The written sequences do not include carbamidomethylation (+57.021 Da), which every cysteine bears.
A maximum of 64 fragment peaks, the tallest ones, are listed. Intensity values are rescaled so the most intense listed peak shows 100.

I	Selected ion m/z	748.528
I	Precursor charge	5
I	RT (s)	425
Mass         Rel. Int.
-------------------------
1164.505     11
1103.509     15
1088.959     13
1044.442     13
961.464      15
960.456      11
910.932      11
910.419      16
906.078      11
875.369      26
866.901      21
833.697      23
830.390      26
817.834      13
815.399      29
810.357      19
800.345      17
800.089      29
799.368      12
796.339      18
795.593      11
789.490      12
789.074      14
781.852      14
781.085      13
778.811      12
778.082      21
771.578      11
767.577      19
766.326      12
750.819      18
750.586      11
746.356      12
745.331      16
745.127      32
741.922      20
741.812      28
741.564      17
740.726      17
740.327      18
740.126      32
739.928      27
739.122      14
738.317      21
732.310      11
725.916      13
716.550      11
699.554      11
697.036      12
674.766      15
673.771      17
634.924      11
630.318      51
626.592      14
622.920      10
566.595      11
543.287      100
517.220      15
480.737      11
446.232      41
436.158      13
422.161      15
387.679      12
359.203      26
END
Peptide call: HGSSSGSSSSYGQHGSGSRQSLGHGQHGSGSGQSPSPSR at M+1 - 0.45; or HGSSSGSSSSYGQHGSGSRQ[Deamidated]SLGHGQHGSGSGQSPSPSR - 0.30; or HGSSSGSSSSYGQ[Deamidated]HGSGSRQSLGHGQHGSGSGQSPSPSR - 0.10
Protein match: Hornerin (HRNR, Q86YZ3)
Assignments, assuming the first: [(359.203, "y3"), (446.232, "y4"), (543.287, "y5"), (630.318, "y6"), (815.399, "y8"), (1103.509, "y12"), (781.852, "y16 2+"), (810.357, "y17 2+"), (866.901, "y18 2+"), (910.419, "y19 2+"), (673.771, "b14 2+"), (817.834, "b18 2+"), (422.161, "b10-H2O 2+")]

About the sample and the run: The sample was obtained from Mus musculus. Experimental condition: material: spleen macrophages; health: beta-thalassemia; genotype: Hbbth3/+ (heterozygous beta1/beta2 globin deletion). Proteins were digested with trypsin. Instrument for these spectra: timsTOF Pro 2.